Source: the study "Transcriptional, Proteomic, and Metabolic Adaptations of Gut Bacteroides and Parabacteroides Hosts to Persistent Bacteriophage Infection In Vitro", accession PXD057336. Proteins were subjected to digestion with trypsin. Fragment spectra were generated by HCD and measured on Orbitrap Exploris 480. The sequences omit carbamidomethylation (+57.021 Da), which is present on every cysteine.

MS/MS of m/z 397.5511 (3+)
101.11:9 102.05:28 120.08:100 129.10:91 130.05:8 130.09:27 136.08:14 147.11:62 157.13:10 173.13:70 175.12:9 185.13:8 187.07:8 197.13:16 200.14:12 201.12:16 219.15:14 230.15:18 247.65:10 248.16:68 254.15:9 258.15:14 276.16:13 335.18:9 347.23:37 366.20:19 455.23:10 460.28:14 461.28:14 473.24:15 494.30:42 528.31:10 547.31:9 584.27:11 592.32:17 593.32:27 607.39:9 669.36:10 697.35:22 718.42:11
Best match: KAESGE[-18.0106]LFVTK
Conf.: 70%
Runners-up: KAE[-18.0106]SGELFVTK (10%); KAES[-18.0106]GELFVTK (10%)
The doubt is over which residue is modified.
Fragment assignments, assuming the first:
147.11: y1
248.16: y2
347.23: y3
494.30: y4
247.65: y4²⁺
607.39: y5
718.42: y6
200.14: b2
473.24: b5
584.27: b6
697.35: b7
129.10: y1-H2O
130.09: y1-NH3
230.15: y2-H2O
455.23: b5-H2O
101.11: a1
669.36: a7
173.13: int VT-CO
201.12: int VT
461.28: int LFVT
102.05: Imm-E
120.08: Imm-F